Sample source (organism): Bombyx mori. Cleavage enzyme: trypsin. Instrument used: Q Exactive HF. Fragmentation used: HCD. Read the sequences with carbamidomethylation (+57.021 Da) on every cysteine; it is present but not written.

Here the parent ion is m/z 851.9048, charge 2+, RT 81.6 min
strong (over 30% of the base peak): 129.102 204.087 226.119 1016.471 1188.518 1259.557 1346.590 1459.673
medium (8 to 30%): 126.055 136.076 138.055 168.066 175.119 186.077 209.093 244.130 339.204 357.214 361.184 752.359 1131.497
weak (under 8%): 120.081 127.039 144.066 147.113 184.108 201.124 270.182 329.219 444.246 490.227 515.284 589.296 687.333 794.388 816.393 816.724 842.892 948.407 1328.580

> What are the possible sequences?
DKLSAGDYTYVEGER (99%)

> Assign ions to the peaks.
175.12 (y(1)), 361.18 (y(3)), 490.23 (y(4)), 589.30 (y(5)), 752.36 (y(6)), 1016.47 (y(8)), 1131.50 (y(9)), 1188.52 (y(10)), 1259.56 (y(11)), 1346.59 (y(12)), 1459.67 (y(13)), 794.39 (y(14)(2+)), 244.13 (b(2)), 357.21 (b(3)), 444.25 (b(4)), 515.28 (b(5)), 687.33 (b(7)), 1328.58 (y(12)-H2O), 226.12 (b(2)-H2O), 339.20 (b(3)-H2O), 329.22 (a(3)), 842.89 (precursor-H2O(2+)), 201.12 (internal LS), 136.08 (immonium Y)

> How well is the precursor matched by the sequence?
The theoretical value, m/z 851.8996, yields a relative error of +6.1 ppm.

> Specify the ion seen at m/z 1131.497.
The annotation at m/z 1131.497 is y(9), which stands for the last 9 residues (DYTYVEGER), charge 1+.